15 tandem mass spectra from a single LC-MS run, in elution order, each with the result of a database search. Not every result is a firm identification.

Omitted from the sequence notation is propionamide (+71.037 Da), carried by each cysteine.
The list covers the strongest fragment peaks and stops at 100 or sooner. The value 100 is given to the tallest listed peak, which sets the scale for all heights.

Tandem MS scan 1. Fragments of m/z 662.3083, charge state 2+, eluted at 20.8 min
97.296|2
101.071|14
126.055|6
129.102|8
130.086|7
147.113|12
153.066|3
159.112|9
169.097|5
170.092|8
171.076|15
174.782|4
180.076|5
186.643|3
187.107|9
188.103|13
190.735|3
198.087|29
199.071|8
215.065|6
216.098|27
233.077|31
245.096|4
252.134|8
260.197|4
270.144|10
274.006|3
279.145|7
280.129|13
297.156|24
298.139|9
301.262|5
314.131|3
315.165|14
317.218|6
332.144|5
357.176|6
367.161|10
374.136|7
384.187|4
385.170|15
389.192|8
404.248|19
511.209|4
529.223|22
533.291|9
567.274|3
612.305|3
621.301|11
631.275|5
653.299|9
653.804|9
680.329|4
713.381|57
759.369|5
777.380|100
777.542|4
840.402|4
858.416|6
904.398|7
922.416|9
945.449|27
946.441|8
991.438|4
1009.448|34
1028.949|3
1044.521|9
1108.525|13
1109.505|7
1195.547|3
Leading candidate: none found

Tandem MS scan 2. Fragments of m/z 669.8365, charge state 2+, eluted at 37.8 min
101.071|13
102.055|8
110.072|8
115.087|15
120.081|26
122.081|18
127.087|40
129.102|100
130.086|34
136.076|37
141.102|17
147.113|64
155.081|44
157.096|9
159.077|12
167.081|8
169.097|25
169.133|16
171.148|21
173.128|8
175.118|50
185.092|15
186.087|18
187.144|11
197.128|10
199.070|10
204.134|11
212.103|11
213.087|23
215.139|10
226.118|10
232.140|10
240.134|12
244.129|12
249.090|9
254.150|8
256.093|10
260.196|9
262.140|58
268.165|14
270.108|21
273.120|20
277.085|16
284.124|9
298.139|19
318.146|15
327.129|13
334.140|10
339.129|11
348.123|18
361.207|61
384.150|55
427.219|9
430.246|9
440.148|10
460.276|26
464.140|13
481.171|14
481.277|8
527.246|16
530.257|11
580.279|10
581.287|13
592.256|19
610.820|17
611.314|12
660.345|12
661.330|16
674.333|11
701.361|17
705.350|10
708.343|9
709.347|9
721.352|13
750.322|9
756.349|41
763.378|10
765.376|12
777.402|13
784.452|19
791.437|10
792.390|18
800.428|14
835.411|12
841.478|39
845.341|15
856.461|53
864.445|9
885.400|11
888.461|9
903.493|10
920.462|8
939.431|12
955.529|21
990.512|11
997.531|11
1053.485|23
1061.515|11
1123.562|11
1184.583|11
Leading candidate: GPDNNGPNIVVDK (99%)
Fragment ions: 127.087 (a2), 129.102 (y1-H2O), 130.086 (y1-NH3), 147.113 (y1), 155.081 (b2), 244.129 (y2-H2O), 262.140 (y2), 270.108 (b3), 327.129 (int PDN), 361.207 (y3), 384.150 (b4), 460.276 (y4), 481.171 (b5-NH3), 784.452 (y7), 841.478 (y8), 955.529 (y9), 1184.583 (y11)

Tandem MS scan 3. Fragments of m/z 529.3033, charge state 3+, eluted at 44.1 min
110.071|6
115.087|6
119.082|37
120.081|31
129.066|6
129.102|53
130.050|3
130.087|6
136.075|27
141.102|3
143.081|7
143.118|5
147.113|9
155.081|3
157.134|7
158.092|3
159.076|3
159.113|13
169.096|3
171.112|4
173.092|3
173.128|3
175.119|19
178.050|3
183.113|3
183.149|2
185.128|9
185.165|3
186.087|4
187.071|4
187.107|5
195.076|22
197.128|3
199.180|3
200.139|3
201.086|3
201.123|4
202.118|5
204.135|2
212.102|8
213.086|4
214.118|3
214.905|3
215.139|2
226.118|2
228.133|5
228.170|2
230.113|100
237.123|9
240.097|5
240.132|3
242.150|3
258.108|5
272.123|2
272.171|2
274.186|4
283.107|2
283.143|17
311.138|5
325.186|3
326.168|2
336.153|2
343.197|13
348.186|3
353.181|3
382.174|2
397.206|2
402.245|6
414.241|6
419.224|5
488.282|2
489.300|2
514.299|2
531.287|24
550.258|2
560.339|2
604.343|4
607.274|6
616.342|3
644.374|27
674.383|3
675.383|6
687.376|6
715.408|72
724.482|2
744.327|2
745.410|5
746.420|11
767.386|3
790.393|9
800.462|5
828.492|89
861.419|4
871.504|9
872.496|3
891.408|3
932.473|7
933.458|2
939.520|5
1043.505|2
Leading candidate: VKALIQAADDADKVK with an M+1 precursor (55%)
Fragment ions: 129.102 (y1-H2O), 130.087 (y1-NH3), 141.102 (b3-H2O++), 147.113 (y1), 228.170 (b2), 489.300 (y4), 560.339 (y5), 724.482 (b7), 790.393 (y7), 861.419 (y8), 932.473 (y9), 1043.505 (y10-NH3)

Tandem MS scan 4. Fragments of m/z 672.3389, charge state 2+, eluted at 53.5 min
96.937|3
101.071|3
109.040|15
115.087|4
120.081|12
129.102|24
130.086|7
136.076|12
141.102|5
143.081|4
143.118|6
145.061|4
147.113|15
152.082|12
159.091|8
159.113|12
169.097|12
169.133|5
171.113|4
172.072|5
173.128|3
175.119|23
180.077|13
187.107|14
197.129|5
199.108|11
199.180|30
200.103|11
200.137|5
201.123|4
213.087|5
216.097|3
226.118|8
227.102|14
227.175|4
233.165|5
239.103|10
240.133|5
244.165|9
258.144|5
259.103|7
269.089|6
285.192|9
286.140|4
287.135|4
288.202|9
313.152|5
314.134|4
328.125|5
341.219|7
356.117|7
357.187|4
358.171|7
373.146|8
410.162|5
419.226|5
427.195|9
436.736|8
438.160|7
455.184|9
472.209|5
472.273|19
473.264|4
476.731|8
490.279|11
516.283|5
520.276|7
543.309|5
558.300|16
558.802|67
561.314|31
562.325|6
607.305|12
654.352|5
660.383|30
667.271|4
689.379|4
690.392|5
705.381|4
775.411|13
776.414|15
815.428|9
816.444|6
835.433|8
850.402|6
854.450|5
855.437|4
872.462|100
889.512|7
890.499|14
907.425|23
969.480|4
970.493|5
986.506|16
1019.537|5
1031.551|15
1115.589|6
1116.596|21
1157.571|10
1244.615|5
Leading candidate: VSGNNPDVAW[Oxidation]LR (90%)
Fragment ions: 159.091 (imm W), 159.113 (a2), 169.097 (b2-H2O), 175.119 (y1), 187.107 (b2), 226.118 (b3-H2O), 259.103 (int SGN), 286.140 (int DVA), 288.202 (y2), 358.171 (b4), 373.146 (int SGNN), 436.736 (y7++), 455.184 (b5-NH3), 472.209 (b5), 490.279 (y3), 561.314 (y4), 660.383 (y5), 667.271 (b7-NH3), 775.411 (y6), 854.450 (y7-H2O), 855.437 (y7-NH3), 872.462 (y7), 969.480 (y8-NH3), 986.506 (y8), 1157.571 (y10), 1244.615 (y11)

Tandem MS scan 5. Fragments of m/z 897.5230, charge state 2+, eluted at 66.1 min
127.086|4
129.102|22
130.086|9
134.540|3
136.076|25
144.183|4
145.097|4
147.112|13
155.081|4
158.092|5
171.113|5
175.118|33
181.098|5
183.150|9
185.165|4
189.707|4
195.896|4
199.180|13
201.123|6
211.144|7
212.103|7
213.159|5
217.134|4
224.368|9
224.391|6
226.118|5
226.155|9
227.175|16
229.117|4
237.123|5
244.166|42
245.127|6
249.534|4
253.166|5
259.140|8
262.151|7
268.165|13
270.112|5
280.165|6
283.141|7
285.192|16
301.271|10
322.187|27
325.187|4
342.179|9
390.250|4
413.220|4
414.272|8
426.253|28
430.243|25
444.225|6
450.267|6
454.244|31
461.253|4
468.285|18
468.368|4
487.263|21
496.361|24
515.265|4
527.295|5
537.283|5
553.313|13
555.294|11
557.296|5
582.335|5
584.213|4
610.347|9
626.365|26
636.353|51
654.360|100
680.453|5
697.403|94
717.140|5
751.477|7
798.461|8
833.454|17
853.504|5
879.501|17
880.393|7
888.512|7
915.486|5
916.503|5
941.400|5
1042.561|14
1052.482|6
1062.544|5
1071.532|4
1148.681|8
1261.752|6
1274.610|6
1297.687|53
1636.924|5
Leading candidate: LILRPSAPGSGVIAGGATR with an M+1 precursor (90%)
Fragment ions: 158.092 (y1-NH3), 175.118 (y1), 199.180 (a2), 227.175 (b2), 259.140 (y2-NH3), 444.225 (y5-NH3), 461.253 (y5), 496.361 (b4), 515.265 (y6-NH3), 557.296 (y13++), 680.453 (b6), 751.477 (b7), 888.512 (p-NH3++), 1042.561 (y12), 1148.681 (b12), 1261.752 (b13), 1297.687 (y15)

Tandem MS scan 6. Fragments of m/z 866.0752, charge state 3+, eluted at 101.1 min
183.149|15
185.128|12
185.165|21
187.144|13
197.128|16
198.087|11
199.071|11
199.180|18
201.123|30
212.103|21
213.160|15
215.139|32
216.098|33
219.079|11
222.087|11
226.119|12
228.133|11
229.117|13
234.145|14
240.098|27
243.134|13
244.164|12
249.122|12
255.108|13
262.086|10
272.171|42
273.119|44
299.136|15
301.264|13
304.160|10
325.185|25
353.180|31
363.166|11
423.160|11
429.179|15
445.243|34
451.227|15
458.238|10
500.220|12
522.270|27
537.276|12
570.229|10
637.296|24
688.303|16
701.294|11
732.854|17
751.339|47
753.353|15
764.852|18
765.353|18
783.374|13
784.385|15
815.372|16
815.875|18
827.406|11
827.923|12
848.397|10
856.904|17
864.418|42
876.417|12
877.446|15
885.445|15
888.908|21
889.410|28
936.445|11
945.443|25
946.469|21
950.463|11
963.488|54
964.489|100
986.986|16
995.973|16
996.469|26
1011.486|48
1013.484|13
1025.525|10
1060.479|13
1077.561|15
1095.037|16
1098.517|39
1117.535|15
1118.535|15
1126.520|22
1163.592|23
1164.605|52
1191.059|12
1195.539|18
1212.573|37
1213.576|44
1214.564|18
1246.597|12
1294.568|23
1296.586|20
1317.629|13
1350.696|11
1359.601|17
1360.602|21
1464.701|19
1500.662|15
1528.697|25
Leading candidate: TNGAGGFTLFTPSEERLESGM[Oxidation]YSK with an M+1 precursor (90%)
Fragment ions: 198.087 (b2-H2O), 199.071 (b2-NH3), 216.098 (b2), 234.145 (y2), 255.108 (b3-H2O), 273.119 (b3), 688.303 (y6), 732.854 (y13-CH4SO++), 764.852 (y13++), 765.353 (y13++ isotope), 783.374 (y14-CH4SO++), 815.372 (y14++), 815.875 (y14++ isotope), 856.904 (y15-CH4SO++), 888.908 (y15++), 889.410 (y15++ isotope), 936.445 (y16-H2O++), 945.443 (y16++), 995.973 (y17++), 996.469 (y17++ isotope), 1117.535 (y20-H2O++), 1126.520 (y20++), 1464.701 (y13-CH4SO), 1528.697 (y13)

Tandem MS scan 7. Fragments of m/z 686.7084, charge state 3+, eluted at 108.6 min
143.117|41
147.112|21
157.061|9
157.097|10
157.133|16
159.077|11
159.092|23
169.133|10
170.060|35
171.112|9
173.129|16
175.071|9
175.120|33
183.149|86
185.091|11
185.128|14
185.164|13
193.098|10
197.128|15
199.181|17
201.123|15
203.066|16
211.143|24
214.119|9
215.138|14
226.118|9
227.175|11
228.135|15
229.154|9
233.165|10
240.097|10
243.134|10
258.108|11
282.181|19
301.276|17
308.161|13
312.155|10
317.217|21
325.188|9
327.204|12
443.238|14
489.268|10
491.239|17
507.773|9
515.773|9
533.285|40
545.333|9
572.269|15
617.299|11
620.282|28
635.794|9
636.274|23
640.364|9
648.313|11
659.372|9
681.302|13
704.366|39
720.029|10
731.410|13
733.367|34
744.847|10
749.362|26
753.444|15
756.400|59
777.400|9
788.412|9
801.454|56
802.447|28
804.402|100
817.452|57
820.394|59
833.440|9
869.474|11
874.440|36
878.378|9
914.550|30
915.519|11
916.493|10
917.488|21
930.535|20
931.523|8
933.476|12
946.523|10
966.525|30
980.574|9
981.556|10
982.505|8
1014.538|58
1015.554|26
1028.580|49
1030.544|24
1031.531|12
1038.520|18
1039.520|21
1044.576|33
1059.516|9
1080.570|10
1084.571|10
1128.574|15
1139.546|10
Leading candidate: IKM[Oxidation]TAE[Methyl]LINPIAIEQGMR (45%); or IK[Methyl]M[Oxidation]TAELINPIAIEQGMR (40%)
Fragment ions (top candidate): 175.120 (y1), 282.181 (int PIA), 325.188 (int INP), 491.239 (y4), 507.773 (y9++), 620.282 (y5), 640.364 (b6-CH4SO), 704.366 (b6), 733.367 (y6), 804.402 (y7), 817.452 (b7), 917.488 (y8), 930.535 (b8), 980.574 (b9-CH4SO), 1014.538 (y9), 1044.576 (b9), 1128.574 (y10)

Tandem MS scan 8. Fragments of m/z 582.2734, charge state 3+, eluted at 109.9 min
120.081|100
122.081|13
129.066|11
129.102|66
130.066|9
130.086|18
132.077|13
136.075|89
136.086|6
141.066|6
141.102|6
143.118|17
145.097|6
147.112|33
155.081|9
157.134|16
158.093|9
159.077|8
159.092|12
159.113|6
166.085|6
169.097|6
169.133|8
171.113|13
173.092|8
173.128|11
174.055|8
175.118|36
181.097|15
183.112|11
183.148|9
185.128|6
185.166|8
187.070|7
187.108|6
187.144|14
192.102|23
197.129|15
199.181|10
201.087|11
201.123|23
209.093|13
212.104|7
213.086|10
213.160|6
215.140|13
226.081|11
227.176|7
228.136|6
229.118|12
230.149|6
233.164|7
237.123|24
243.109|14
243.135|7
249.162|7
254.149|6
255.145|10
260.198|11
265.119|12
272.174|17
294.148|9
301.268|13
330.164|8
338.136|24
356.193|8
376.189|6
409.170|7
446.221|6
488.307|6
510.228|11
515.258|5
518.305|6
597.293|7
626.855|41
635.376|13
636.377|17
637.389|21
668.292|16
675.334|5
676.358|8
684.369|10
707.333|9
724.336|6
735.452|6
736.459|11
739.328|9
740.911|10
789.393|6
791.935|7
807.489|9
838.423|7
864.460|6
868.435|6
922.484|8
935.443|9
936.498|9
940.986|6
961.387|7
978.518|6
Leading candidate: NQIESLVEAASASEM[Oxidation]K, carrying a sodium ion in place of a proton (+21.982 Da) at an undetermined site (40%)
Fragment ions: 129.102 (y1-H2O), 130.086 (y1-NH3), 147.112 (y1), 226.081 (b2-NH3), 230.149 (y2-CH4SO), 243.109 (b2), 294.148 (y2), 356.193 (b3), 446.221 (y4-CH4SO), 668.292 (y6), 675.334 (y7-CH4SO), 707.333 (b6), 739.328 (y7), 935.443 (b8)

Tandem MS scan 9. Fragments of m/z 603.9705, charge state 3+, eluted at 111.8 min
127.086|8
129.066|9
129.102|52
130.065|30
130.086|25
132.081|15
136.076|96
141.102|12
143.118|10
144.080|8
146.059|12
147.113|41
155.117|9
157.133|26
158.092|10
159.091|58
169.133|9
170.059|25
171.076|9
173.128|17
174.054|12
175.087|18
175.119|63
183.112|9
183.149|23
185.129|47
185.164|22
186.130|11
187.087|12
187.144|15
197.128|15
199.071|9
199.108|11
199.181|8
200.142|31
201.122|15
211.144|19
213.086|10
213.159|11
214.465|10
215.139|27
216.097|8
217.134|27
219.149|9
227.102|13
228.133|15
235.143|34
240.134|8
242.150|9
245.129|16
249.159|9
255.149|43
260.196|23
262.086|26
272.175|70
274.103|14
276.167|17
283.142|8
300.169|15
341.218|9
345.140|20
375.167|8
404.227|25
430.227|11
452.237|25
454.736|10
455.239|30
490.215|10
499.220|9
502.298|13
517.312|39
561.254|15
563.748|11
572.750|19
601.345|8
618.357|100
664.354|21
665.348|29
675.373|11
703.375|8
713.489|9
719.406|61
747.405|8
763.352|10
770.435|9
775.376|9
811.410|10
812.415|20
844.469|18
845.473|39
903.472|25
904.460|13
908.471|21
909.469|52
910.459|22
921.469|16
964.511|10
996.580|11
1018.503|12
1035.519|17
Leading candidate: WLGGM[Oxidation]LTNW[Oxidation]TTLQTR (90%)
Fragment ions: 158.092 (y1-NH3), 159.091 (imm W), 175.119 (y1), 228.133 (int LGG), 262.086 (int GGM[Oxidation]), 272.175 (a2), 276.167 (y2), 300.169 (b2), 404.227 (y3), 452.237 (y7-H2O++), 517.312 (y4), 561.254 (b5), 618.357 (y5), 719.406 (y6), 775.376 (b7), 812.415 (y14++), 903.472 (y7-H2O), 904.460 (y7-NH3), 921.469 (y7), 1018.503 (y8-NH3), 1035.519 (y8)

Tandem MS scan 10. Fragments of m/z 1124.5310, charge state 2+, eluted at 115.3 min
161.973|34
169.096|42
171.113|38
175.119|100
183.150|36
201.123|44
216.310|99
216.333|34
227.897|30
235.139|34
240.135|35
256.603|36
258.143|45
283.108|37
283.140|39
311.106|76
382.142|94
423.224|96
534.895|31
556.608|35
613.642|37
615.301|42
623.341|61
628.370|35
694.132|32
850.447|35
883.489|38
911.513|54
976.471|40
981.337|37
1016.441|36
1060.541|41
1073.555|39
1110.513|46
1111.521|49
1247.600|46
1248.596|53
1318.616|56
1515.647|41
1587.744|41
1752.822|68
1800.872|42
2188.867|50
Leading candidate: M[Oxidation]YALSQAFAHGESVDSIFEK with an M+2 precursor (90%)
Fragment ions: 258.143 (y2-H2O), 283.108 (a2), 311.106 (b2), 382.142 (b3), 423.224 (y3), 615.301 (y11-H2O++), 623.341 (y5), 1110.513 (y10), 1111.521 (y10 isotope), 1247.600 (y11), 1248.596 (y11 isotope), 1318.616 (y12)

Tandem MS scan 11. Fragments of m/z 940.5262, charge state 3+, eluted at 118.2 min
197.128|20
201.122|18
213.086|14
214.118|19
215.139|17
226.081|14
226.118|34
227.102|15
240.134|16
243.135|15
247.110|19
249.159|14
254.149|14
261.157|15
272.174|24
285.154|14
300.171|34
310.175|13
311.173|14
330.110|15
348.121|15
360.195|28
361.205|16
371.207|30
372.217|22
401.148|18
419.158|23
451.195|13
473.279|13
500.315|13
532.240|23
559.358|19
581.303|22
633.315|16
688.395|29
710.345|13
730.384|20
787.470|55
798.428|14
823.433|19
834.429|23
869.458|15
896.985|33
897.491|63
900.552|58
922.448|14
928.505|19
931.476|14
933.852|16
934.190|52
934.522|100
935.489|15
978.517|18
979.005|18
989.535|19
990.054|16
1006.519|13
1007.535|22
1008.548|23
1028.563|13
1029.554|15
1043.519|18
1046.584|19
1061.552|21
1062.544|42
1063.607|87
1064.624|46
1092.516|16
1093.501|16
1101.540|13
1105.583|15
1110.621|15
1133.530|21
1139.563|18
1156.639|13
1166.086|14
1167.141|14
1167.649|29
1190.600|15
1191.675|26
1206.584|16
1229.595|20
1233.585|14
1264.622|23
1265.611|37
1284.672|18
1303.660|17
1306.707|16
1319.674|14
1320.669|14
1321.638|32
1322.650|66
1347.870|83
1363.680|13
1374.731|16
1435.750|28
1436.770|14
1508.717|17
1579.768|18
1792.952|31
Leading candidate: QNNKLELGKPFLEDKYIVEATVLR with an M+2 precursor (85%)
Fragment ions: 226.081 (b2-NH3), 559.358 (y5), 581.303 (b5-NH3), 688.395 (y6), 710.345 (b6-NH3), 787.470 (y7), 823.433 (b7-NH3), 869.458 (b15-NH3++), 896.985 (y15++), 897.491 (b8), 900.552 (y8), 933.852 (p-H2O+++), 934.190 (p-NH3+++), 934.522 (p-NH3+++ isotope), 989.535 (y17++), 1007.535 (b17-NH3++), 1008.548 (b9-NH3), 1046.584 (y9-NH3), 1063.607 (y9), 1105.583 (b10-NH3), 1110.621 (y19++), 1156.639 (b20-H2O++), 1167.141 (y20++), 1167.649 (y20++ isotope), 1306.707 (y11), 1435.750 (y12), 1792.952 (y15)

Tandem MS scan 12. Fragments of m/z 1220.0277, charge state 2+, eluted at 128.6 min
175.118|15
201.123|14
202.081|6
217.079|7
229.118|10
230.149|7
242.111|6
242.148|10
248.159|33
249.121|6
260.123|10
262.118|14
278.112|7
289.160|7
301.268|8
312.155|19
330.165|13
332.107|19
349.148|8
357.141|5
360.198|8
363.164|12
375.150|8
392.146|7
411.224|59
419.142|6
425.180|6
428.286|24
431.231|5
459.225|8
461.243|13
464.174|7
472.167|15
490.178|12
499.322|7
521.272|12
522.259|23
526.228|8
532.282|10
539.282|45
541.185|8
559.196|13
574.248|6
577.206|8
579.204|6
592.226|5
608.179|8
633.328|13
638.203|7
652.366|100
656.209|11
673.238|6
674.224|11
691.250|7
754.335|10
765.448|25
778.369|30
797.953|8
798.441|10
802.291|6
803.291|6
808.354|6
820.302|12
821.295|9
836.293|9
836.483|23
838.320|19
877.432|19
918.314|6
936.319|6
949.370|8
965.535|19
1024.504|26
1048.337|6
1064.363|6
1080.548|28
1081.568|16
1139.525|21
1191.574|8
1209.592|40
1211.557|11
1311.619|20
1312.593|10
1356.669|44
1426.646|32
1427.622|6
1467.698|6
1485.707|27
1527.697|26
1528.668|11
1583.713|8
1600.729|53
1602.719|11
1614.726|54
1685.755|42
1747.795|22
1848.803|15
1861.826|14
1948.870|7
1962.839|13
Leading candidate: SATDDSNFDEFEDEAILQYTK with an M+1 precursor (99%)
Fragment ions: 202.081 (int SN), 217.079 (int TD), 230.149 (y2-H2O), 242.111 (b3-H2O), 242.148 (int LQ), 248.159 (y2), 260.123 (b3), 262.118 (int NF), 332.107 (int TDD), 349.148 (int SNF), 357.141 (b4-H2O), 375.150 (b4), 392.146 (int FDE), 411.224 (y3), 419.142 (int TDDS), 464.174 (int DSNF), 472.167 (b5-H2O), 490.178 (b5), 521.272 (y4-H2O), 522.259 (y4-NH3), 539.282 (y4), 559.196 (b6-H2O), 577.206 (b6), 652.366 (y5), 673.238 (b7-H2O), 674.224 (b7-NH3), 691.250 (b7), 765.448 (y6), 820.302 (b8-H2O), 821.295 (b8-NH3), 836.483 (y7), 838.320 (b8), 936.319 (b9-NH3), 965.535 (y8), 1064.363 (b10-H2O), 1080.548 (y9), 1191.574 (y10-H2O), 1209.592 (y10), 1356.669 (y11), 1467.698 (y12-H2O), 1485.707 (y12), 1583.713 (y13-NH3), 1600.729 (y13), 1747.795 (y14), 1861.826 (y15), 1948.870 (y16)

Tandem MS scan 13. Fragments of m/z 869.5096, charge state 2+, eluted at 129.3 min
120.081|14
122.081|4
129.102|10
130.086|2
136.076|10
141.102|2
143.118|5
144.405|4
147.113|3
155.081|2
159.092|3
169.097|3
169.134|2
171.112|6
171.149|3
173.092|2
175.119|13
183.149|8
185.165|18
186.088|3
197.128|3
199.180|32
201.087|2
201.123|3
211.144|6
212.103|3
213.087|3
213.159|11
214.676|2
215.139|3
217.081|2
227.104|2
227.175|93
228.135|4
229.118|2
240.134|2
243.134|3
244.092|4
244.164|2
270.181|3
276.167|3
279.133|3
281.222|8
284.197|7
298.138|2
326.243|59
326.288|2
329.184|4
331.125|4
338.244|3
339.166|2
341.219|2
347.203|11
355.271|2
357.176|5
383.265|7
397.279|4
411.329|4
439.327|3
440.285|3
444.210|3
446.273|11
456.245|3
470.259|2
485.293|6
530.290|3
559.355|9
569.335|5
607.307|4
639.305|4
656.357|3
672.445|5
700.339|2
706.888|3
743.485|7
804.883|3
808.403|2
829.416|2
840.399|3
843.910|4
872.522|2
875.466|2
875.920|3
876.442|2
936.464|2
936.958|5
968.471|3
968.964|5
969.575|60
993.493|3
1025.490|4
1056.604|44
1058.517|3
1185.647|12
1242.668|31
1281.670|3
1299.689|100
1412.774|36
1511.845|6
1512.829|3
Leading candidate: LLVLGGESPEAIIVASR[Methyl] (45%)
Fragment ions: 143.118 (int LG-CO), 171.112 (int LG), 173.092 (int EA-CO), 185.165 (int LV-CO), 199.180 (a2), 201.087 (int EA), 213.159 (int LV), 217.081 (int ES), 227.104 (int PE), 227.175 (b2), 228.135 (int LGG), 244.092 (int GGE), 270.181 (int VLG), 276.167 (y2), 284.197 (int IVA), 298.138 (int PEA), 326.243 (b3), 331.125 (int GGES), 347.203 (y3), 357.176 (int LGGE), 383.265 (int LVLG), 397.279 (int AIIV), 439.327 (b4), 446.273 (y4), 485.293 (y9++), 559.355 (y5), 672.445 (y6), 706.888 (y14++), 872.522 (y8), 969.575 (y9), 1056.604 (y10), 1185.647 (y11), 1242.668 (y12), 1281.670 (y13-H2O), 1299.689 (y13), 1412.774 (y14), 1511.845 (y15)

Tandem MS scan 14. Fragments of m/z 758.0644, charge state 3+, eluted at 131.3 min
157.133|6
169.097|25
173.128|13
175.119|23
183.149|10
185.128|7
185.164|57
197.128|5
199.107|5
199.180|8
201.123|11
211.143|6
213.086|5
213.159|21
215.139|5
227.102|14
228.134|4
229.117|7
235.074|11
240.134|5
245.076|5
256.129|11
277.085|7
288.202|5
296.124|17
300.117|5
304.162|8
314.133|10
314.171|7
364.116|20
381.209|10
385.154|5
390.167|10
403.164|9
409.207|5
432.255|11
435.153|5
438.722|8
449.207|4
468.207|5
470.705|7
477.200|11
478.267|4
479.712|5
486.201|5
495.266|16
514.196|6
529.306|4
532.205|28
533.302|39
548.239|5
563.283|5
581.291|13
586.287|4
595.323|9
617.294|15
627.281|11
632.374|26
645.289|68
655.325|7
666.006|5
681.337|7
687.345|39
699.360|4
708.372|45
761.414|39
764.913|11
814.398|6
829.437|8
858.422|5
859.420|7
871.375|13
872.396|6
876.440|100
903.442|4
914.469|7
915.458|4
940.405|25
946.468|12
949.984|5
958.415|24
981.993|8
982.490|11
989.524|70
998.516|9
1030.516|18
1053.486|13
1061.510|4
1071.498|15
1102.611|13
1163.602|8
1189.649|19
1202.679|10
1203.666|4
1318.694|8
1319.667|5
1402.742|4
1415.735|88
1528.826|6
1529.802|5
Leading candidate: no confident match

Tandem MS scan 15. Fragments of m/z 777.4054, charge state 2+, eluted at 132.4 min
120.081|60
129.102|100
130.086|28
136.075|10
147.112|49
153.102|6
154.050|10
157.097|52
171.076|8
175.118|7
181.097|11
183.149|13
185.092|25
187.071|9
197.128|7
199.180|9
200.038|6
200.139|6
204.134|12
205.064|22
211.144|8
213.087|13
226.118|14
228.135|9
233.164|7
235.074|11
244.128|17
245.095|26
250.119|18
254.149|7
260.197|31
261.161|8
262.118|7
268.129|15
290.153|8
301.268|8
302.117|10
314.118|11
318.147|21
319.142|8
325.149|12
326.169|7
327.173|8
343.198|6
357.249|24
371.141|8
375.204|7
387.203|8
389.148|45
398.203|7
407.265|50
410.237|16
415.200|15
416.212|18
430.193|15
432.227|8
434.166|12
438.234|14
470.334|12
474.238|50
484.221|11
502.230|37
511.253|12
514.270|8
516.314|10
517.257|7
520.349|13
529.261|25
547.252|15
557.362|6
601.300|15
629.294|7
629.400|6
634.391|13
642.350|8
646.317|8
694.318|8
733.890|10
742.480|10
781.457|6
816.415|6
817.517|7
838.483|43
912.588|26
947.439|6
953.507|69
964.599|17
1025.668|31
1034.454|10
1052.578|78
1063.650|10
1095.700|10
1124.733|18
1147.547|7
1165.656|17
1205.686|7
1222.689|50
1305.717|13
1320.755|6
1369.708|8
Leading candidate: no confident match

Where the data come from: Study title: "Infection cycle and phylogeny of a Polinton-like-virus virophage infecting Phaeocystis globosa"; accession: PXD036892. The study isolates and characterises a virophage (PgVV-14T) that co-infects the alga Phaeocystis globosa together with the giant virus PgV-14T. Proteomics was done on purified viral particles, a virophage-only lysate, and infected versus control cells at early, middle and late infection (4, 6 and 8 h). Recorded for this sample: method: Q Exactive HF. Protease: trypsin. Method used for fragmentation: HCD.